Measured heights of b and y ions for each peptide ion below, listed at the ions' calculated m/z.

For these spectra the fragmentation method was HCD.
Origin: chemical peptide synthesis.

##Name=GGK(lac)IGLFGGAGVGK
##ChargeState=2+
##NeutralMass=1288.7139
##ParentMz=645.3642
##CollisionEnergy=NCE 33
#m/z, norm. int., Annotation
315.1663, 1000, b3
862.4781, 669, y10
147.1128, 326, y1
975.5622, 308, y11
545.3042, 229, y7
692.3726, 217, y8
204.1343, 162, y2
360.2242, 113, y4
805.4567, 71, y9
488.2827, 69, y6
488.2847, 69, y11^2

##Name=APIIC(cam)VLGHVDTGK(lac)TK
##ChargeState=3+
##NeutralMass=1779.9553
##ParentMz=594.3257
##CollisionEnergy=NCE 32
#m/z, norm. int., Annotation
169.0972, 1000, b2
721.3727, 370, y6
282.1812, 336, b3
820.4411, 236, y7
479.2536, 211, y8^2
147.1128, 192, y1
1014.5214, 192, y9
395.2653, 184, b4
606.3457, 167, y5
957.5000, 163, y8
1127.6055, 103, y10
505.2980, 95, y4
1276.6719, 90, b12
248.1605, 87, y2
806.9400, 83, y14^2
613.8406, 80, y11^2
448.2766, 75, y3
1226.6740, 67, y11
588.3157, 62, b11^2
638.8395, 56, b12^2
410.7242, 52, y7^2
555.2960, 16, b5
767.4484, 14, b7

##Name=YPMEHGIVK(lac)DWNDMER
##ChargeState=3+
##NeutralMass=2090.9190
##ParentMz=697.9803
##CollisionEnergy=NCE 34
#m/z, norm. int., Annotation
965.3782, 1000, y7
175.1190, 896, y1
850.3512, 852, y6
664.2719, 607, y5
1165.4943, 585, y8
435.2020, 492, y3
828.3709, 470, b7
550.2289, 380, y4
927.4393, 334, b8
715.2868, 302, b6
1264.5626, 264, y9
829.3694, 248, b13^2
1242.5823, 197, b10
1434.6682, 180, y11
786.3672, 145, y12^2
304.1616, 122, y2
358.1471, 121, b6^2
964.9351, 116, y15^2
414.6891, 93, b7^2
261.1234, 88, b2
521.2064, 78, b4
583.2507, 77, y8^2

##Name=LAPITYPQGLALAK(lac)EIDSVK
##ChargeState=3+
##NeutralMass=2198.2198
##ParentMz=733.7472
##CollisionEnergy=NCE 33
#m/z, norm. int., Annotation
961.5201, 1000, y8
147.1128, 529, y1
890.4829, 505, y7
1074.6041, 425, y9
690.3668, 406, y6
1145.6412, 301, y10
561.3243, 274, y5
185.1284, 255, b2
448.2402, 241, y4
941.5091, 234, b9
1315.7467, 224, y12
333.2133, 191, y3